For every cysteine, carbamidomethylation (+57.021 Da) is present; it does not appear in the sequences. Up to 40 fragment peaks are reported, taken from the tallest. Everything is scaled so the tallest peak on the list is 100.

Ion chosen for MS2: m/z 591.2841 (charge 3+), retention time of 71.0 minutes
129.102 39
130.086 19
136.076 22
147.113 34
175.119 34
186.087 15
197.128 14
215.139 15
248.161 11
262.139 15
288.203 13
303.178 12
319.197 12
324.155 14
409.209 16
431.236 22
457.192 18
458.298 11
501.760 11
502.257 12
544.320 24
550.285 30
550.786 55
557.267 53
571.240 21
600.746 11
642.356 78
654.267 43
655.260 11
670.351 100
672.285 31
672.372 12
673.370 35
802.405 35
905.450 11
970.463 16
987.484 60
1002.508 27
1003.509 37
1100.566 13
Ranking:
1) [Delta:H(2)C(2)]-LSDDNTIGQEEIQQR 0.85
2) another sequence or form 0.15
Modifications: an acetaldehyde adduct on the N-terminus
Theoretical neutral mass: 1770.8384 Da
Mass error: -4.5 ppm
Matched intensity: 41%
Bonds covered: 9 of 14
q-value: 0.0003
Protein match: Spectrin alpha chain, non-erythrocytic 1 (Sptan1, P16546)
Protein's organism: Mus musculus
Measured neutral mass: 1770.830 Da
Peaks accounted for: y1 175.119, y2 303.178, y3 431.236, y4 544.320, y6 802.405, y8 987.484, y9 1100.566, y9^2 550.786, b4 457.192, b5 571.240, b6 672.285, b3-H2O 324.155, b6-H2O 654.267, b6-NH3 655.260, int GQ 186.087, int TI-H2O 197.128, int TI 215.139

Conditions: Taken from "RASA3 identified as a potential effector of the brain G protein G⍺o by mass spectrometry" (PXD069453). Species of origin: Mus musculus. Sample conditions: material: whole brain lysate immunoprecipitate; treatment: control IgG IP; extract: gel plug in-gel tryptic digest. The protease used was trypsin. Measured on Q Exactive Plus.